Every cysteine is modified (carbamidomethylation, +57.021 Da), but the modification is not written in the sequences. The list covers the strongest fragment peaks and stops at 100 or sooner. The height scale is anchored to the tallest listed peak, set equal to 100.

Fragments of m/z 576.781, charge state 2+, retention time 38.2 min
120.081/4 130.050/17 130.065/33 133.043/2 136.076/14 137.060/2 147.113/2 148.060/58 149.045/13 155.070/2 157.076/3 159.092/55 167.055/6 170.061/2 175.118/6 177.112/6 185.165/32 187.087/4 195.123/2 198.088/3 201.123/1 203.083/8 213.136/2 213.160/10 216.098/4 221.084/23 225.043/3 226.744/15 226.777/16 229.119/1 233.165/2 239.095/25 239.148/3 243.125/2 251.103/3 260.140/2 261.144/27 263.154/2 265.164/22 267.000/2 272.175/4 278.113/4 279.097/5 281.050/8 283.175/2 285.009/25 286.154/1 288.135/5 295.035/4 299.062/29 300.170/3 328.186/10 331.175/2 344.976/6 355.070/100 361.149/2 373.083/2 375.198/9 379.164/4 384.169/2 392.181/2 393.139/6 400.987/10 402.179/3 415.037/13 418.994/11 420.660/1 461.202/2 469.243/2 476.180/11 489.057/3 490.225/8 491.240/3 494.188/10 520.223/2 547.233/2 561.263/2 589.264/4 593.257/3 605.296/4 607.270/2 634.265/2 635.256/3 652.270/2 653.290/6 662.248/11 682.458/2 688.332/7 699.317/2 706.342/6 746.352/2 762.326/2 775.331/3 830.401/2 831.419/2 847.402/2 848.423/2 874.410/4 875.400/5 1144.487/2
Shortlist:
1. VIDYNTWIE [99%]
Molecular formula: C54H77N11O17
Calculated mass: 1151.5499 Da
Explained intensity: 33%
Backbone bonds with an ion: 6 of 8
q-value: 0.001
Fragment annotation:
130.050 → y1-H2O
136.076 → Y immonium
148.060 → y1
159.092 → W immonium
185.165 → a2
213.160 → b2
261.144 → y2
328.186 → b3
361.149 → YNT-H2O internal
379.164 → YNT internal
384.169 → NTW-H2O internal
392.181 → IDY internal
393.139 → DYN internal
402.179 → NTW internal
494.188 → DYNT internal
605.296 → b5
688.332 → b6-H2O
706.342 → b6
874.410 → b7-H2O
875.400 → b7-NH3

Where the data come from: Sample conditions: material: venom (pooled per species); extract: in-solution tryptic digest (FASP); setting: wild-caught, Amazon rainforest. Protein digestion was performed with trypsin. The instrument in this experiment was Orbitrap Exploris 480.